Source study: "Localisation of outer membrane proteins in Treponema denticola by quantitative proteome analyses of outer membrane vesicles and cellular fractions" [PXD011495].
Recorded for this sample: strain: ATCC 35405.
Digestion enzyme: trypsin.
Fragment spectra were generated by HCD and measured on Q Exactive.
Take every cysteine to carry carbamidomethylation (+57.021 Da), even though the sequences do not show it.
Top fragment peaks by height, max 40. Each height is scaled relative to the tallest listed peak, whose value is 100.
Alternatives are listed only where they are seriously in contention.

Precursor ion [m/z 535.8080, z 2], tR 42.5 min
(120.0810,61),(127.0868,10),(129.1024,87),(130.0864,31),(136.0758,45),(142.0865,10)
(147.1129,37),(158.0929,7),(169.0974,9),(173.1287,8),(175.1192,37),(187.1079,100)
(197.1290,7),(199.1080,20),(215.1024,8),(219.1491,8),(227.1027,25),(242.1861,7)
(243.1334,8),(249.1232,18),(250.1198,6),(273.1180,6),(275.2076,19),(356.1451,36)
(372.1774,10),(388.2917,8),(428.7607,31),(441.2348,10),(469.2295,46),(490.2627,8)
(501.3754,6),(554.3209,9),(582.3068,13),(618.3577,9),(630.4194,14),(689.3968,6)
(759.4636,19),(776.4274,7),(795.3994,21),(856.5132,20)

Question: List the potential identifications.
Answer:
* DVPEELIKK | 0.99

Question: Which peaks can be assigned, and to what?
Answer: 129.1024 [y1-H2O], 130.0864 [y1-NH3], 147.1129 [y1], 187.1079 [a2], 215.1024 [b2], 275.2076 [y2], 356.1451 [PEE internal], 372.1774 [EEL internal], 388.2917 [y3], 428.7607 [y7++], 469.2295 [PEEL internal], 501.3754 [y4], 630.4194 [y5], 759.4636 [y6], 856.5132 [y7]

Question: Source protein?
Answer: Elongation factor G 1 (fusA1, Q73R08), residues 230 to 238.

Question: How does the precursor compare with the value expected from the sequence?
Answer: The calculated m/z comes out at 535.8082, for an error of -0.4 ppm.